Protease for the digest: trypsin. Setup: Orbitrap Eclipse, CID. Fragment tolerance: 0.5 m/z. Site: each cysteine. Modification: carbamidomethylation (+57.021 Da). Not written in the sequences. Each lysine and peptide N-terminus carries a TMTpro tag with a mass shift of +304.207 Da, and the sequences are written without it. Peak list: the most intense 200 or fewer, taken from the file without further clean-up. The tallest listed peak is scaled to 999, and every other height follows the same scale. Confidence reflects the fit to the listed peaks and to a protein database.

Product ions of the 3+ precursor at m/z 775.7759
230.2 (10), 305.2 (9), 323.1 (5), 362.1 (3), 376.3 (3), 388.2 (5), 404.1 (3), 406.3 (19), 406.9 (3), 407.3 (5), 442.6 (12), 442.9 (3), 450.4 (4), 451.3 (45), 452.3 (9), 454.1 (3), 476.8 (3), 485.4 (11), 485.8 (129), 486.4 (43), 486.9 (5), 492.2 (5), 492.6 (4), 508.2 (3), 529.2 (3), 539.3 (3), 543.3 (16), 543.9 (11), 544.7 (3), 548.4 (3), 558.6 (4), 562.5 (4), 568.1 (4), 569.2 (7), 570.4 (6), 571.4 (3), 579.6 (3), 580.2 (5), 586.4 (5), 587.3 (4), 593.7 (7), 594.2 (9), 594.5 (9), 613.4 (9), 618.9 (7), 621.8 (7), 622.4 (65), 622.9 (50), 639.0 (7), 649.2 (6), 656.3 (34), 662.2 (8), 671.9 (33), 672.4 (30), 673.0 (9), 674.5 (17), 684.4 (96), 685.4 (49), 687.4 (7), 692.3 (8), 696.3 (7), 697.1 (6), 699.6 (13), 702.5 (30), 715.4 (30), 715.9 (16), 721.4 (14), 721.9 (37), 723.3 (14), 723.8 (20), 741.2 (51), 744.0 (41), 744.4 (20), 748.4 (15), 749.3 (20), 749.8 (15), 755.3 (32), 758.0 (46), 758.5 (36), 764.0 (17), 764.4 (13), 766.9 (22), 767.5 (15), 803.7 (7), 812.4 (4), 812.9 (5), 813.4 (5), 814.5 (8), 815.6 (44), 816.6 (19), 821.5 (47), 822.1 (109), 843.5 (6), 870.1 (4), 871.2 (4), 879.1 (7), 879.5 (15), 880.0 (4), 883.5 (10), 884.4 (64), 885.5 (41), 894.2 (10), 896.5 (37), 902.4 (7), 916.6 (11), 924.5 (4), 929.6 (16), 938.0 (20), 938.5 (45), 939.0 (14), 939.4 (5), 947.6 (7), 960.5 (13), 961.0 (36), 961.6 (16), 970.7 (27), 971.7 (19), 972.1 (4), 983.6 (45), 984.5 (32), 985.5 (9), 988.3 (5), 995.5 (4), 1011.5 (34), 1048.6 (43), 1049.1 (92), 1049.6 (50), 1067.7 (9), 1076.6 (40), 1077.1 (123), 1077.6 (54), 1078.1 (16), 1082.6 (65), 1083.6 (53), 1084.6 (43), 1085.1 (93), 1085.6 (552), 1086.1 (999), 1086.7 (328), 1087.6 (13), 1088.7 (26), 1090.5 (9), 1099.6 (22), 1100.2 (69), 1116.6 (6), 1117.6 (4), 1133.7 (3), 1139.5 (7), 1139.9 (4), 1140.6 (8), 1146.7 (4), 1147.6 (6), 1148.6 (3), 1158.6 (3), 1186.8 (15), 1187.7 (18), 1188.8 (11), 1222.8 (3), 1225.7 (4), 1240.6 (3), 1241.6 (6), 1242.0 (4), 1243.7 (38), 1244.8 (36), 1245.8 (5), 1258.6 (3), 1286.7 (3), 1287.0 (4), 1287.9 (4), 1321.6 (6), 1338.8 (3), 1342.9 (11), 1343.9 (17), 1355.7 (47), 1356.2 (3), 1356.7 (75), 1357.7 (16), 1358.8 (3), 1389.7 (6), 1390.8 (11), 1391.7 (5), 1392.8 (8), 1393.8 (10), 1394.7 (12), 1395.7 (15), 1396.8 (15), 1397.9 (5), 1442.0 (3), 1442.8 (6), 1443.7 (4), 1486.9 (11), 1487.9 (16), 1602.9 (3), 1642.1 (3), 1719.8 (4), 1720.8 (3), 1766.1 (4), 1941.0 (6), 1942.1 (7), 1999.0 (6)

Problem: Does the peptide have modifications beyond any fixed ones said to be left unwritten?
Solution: No.

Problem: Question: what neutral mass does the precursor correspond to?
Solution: Neutral mass: 2324.306 Da; formula: (m/z − 1.00728) × 3.

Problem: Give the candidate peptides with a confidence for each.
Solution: TYDAEVVGTDSKK [99%]

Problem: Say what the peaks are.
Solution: [(451.3, "y1+"), (452.3, "y1+ iso1"), (485.8, "y3++"), (622.4, "y6++"), (656.3, "a3+"), (671.9, "y7++"), (684.4, "b3+"), (685.4, "b3+ iso1"), (755.3, "b4+"), (821.5, "y10++"), (884.4, "b5+"), (885.5, "b5+ iso1"), (970.7, "y3+"), (971.7, "y3+ iso1"), (983.6, "b6+"), (984.5, "b6+ iso1"), (1082.6, "b7+"), (1083.6, "b7+ iso1"), (1086.1, "y4+"), (1243.7, "y6+"), (1244.8, "y6+ iso1"), (1355.7, "b10+")]

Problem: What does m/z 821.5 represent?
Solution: For m/z 821.5, the assignment is y10++: the last 10 residues (AEVVGTDSKK), charge 2+.

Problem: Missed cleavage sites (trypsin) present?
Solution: Cleavage was missed after K12, for a total of 1.